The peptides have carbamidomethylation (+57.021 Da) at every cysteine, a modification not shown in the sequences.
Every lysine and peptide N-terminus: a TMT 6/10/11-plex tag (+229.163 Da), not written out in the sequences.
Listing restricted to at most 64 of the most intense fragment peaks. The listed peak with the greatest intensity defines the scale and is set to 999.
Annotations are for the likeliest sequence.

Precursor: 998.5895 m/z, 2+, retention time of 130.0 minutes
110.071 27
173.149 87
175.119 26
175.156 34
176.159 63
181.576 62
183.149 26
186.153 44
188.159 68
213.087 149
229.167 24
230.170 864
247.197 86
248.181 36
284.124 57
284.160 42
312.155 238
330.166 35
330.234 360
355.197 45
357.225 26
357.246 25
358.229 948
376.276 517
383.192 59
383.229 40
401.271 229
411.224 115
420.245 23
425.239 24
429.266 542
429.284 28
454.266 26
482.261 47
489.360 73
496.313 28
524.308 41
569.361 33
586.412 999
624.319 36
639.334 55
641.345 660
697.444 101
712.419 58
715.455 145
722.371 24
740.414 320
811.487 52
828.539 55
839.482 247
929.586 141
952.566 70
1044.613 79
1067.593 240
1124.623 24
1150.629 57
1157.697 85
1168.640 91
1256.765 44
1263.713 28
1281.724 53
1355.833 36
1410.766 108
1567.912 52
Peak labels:
376.276  y1
489.360  y2
586.412  y3
715.455  y4
828.539  y5
929.586  y6
1044.613  y7
1157.697  y8
1256.765  y9
1355.833  y10
1567.912  y12
358.229  b1
429.266  b2
641.345  b4
740.414  b5
839.482  b6
952.566  b7
1067.593  b8
1168.640  b9
1281.724  b10
1410.766  b11
697.444  y4-H2O
624.319  b4-NH3
1150.629  b9-H2O
1263.713  b10-H2O
330.234  a1
401.271  a2
712.419  a5
811.487  a6
213.087  int(PD)
284.124  int(APD)
312.155  int(PDV)
330.166  int(LDT)
383.192  int(APDV)
411.224  int(PDVV)
524.308  int(PDVVL)
639.334  int(PDVVLD)
230.170  whole tag
Call: QAPDVVLDTLEPLK (99%)
Modified residues: only the fixed ones | Calculated mass: 1995.1658 Da | Precursor error: -0.7 ppm | Taxon: Mus musculus | Neutral mass: 1995.164 Da

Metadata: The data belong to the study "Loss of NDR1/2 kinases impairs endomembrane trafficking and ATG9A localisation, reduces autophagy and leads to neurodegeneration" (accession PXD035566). Sample species: Mus musculus. The protein sample was treated with trypsin for digestion. MS2 spectra: HCD, acquired on Orbitrap Eclipse.